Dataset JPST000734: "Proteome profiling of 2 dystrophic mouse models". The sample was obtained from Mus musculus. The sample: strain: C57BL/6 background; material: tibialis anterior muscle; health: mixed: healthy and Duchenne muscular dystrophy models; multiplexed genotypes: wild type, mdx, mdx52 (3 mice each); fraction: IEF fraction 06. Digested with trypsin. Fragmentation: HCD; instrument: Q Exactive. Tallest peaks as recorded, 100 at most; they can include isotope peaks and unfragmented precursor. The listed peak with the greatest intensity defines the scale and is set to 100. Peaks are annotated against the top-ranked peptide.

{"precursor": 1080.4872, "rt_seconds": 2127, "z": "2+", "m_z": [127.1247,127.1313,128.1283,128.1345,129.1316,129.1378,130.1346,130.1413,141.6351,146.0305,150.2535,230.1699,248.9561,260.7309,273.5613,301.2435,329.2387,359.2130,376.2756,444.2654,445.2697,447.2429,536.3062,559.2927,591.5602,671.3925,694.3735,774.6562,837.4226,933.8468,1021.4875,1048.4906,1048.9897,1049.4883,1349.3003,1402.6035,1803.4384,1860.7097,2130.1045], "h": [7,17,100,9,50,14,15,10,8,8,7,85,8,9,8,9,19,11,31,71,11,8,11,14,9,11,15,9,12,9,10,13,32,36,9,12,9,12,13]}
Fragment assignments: 376.2756: y1, 536.3062: y2, 694.3735: y4, 329.2387: b1, 444.2654: b2, 671.3925: b4, 1021.4875: y7-CH4SO, 1402.6035: b10-CH4SO, 301.2435: a1, 1048.4906: precursor-CH4SO^2, 230.1699: whole tag, 127.1247: tag reporter, 127.1313: tag reporter, 128.1283: tag reporter, 128.1345: tag reporter, 129.1316: tag reporter, 129.1378: tag reporter, 130.1346: tag reporter, 130.1413: tag reporter, 445.2697: b2 M+1
Proposed peptides:
1. [TMT6plex]-VDINC[Carbamidomethyl]EDM[Oxidation]EDGTC[Carbamidomethyl]K[TMT6plex], probability 90%
Modifications: a TMT 6/10/11-plex tag on the N-terminus, carbamidomethylation on C5, oxidation on M8, carbamidomethylation on C13 and a TMT 6/10/11-plex tag on K14
Mass error: +0.6 ppm
Cleavages seen: 6 of 13
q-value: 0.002
Protein: Filamin-C (Flnc, Q8VHX6)
Protein positions: 2085-2098
Residues the ladder does not order: I3-N4, C5-D10, G11-T12